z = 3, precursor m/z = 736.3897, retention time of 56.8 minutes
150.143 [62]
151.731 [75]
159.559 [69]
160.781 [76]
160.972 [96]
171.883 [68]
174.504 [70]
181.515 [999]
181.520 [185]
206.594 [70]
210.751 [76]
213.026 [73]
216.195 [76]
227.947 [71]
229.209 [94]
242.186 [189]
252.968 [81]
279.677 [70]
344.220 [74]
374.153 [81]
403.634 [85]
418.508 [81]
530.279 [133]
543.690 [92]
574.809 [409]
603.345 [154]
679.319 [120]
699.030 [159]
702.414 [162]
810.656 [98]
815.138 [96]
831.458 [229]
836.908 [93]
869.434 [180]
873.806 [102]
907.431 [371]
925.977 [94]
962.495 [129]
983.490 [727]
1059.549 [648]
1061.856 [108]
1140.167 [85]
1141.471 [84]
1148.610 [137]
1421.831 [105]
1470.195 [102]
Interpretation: LKDIYRFPDPMEVEIVSR
P(correct): 90%
Formula: C100H159N25O29S
Calculated mass: 2206.1456 Da
Mass error: +0.7 ppm
Matched intensity: 43%
Bond coverage: 8 of 17
Source protein: PAS domain-containing protein (CHLRE_17g708000v5, A0A2K3CPE2)
Protein's organism: Chlamydomonas reinhardtii
Observed mass: 2206.147 Da
Peak labels:
603.345,y5
702.414,y6 +V
831.458,y7 +E
962.495,y8 +M
1059.549,y9 +P
530.279,y9^2+
869.434,y14^2+
925.977,y15^2+ +I
983.490,y16^2+ +D
242.186,b2 +LK
1148.610,b9
574.809,b9^2+

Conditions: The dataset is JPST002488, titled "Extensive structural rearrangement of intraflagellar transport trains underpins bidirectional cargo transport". This sample is of Chlamydomonas reinhardtii origin. Proteins were subjected to digestion with trypsin. Analysis was carried out on Orbitrap Eclipse.